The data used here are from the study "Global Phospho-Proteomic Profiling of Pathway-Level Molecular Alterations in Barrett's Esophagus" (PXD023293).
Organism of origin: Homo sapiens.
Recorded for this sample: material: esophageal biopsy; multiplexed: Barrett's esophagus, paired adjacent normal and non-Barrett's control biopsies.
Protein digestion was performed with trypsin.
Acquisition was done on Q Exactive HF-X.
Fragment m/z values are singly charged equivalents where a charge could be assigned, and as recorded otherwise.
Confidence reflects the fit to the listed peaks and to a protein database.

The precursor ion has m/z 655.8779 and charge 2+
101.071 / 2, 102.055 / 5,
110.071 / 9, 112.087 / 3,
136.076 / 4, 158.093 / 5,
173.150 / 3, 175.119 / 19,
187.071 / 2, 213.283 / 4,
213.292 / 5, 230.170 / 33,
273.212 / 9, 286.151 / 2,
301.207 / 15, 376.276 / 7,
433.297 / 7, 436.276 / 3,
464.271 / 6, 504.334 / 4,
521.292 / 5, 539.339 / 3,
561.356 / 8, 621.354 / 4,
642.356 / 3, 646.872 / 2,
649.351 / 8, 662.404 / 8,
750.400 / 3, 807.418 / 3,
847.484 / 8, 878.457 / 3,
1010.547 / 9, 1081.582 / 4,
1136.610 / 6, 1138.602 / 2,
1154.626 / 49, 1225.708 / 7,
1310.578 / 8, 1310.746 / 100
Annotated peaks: y1 376.276; y2 433.297; y3 504.334; y4 561.356; y5 662.404; y7 847.484; y8 1010.547; b1 301.207; b2 464.271; b3 521.292; b4 649.351; b5 750.400; b6 807.418; b7 878.457; a1 273.212; a2 436.276; a4 621.354; p-18^2+ 646.872; p 1310.746; immonium Q 101.071; immonium Y 136.076; tag ion 230.170
Peptide call: (tmt)-AYGQTGAGK(tmt) (firm, 99%)
Mods: a TMT 6/10/11-plex tag on the N-terminus and a TMT 6/10/11-plex tag on K9; Calculated mass: 1309.7396 Da; Mass error: +1.3 ppm; Explained intensity: 64%; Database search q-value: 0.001; Observed mass: 1309.741 Da; Peptide ends: one end was not made by the enzyme; Order taken from the database: none